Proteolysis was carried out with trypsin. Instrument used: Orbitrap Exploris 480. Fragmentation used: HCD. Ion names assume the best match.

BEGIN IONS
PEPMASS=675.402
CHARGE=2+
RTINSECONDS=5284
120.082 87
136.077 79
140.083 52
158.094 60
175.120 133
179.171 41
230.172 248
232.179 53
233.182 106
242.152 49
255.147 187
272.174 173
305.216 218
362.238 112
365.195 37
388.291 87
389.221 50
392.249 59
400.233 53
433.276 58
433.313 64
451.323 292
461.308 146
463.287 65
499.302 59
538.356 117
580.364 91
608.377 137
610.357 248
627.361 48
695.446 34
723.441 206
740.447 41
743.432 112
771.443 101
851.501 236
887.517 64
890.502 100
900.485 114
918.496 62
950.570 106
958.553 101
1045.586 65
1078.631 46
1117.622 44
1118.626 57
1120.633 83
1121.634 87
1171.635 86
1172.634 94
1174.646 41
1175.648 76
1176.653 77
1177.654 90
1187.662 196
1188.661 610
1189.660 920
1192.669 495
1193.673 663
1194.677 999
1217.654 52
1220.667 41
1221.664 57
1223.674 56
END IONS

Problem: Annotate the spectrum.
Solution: 175.120 y(1); 272.174 y(2); 400.233 y(3); 499.302 y(4); 627.361 y(5); 740.447 y(6); 887.517 y(7); 958.553 y(8); 392.249 b(1); 463.287 b(2); 610.357 b(3); 723.441 b(4); 851.501 b(5); 950.570 b(6); 1078.631 b(7); 158.094 y(1)-NH3; 255.147 y(2)-NH3; 695.446 a(4); 389.221 internal-FLQ; 120.082 immonium F; 305.216 intact tag

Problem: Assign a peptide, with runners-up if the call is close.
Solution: [TMTpro]-SAFLQVQPR - 99%

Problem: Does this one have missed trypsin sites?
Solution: There are none.

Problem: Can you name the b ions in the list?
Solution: b1, b2, b3, b4, b5, b6 and b7.

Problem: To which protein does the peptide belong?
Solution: Calmodulin-regulated spectrin-associated protein 3 (Camsap3, Q80VC9), residues 636 to 644.

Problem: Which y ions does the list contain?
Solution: y1, y2, y3, y4, y5, y6, y7 and y8.